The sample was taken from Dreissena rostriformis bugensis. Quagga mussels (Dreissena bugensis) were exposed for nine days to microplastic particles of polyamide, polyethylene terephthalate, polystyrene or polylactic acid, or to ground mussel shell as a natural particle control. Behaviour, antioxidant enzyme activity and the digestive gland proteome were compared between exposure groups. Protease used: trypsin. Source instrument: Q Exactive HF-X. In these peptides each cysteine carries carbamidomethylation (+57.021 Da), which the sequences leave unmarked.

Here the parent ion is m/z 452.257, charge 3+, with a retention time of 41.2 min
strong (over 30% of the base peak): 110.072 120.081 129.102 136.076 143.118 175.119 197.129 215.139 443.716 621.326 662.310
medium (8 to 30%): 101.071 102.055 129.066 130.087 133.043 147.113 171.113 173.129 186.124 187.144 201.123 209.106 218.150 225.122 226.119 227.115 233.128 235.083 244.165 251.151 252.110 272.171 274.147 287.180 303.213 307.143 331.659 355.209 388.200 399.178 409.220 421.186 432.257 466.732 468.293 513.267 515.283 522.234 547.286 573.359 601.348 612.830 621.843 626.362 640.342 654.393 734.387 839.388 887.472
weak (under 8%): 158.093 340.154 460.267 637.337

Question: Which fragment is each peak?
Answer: {"y1-18": 129.10, "Imm-F": 120.08, "Imm-H": 110.07, "y1": 147.11, "y3": 355.21, "b5": 601.35, "y11-17^2": 612.83, "y6": 626.36, "a2": 173.13, "y2": 218.15, "y1-17": 130.09, "b8": 887.47, "Imm-Q": 101.07, "y4": 468.29, "internal-SAIH": 409.22, "b2": 201.12}

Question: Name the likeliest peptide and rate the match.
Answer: LSRPFQSAIHAK
Estimated probability: 0.99

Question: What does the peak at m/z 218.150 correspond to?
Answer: It is y2 at m/z 218.150: the last 2 residues (AK), charge 1+.

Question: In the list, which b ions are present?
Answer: b2, b5 and b8.

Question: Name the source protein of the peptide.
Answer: mitogen-activated protein kinase (DPMN_122133, A0A9D4JU70, Dreissena polymorpha), residues 58 to 69 (not unique: other genes encoding it, 1).